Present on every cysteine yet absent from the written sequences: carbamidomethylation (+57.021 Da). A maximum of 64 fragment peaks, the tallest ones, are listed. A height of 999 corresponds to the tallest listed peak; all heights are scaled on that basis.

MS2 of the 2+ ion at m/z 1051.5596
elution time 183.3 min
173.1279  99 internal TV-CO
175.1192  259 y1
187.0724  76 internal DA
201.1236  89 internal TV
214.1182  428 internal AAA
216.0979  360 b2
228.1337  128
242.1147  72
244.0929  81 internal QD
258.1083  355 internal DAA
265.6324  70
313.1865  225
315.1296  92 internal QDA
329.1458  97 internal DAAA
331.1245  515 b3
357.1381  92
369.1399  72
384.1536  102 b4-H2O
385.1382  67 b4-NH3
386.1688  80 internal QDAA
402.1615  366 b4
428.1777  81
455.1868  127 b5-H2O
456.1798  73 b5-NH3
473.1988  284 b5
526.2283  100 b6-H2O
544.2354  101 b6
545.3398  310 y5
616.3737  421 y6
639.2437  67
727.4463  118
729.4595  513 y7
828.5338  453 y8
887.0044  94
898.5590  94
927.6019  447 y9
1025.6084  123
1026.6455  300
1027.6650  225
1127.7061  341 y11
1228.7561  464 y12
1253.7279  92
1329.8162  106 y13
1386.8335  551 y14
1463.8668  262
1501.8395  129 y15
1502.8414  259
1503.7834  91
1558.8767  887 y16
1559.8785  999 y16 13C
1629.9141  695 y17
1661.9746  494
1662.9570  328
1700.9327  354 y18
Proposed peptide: SQDAAAGDGTTTVVVLAGSLLR
Confidence: 0.99
Modifications: none; Formula: C88H152N26O33; Explained intensity: 76%; Bonds covered: 16 of 21; Precursor neutral mass: 2101.105 Da; Residues the ladder does not order: S1-Q2, T12-V13, G18-L21

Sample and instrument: Digestion was done with trypsin. The instrument was Q Exactive.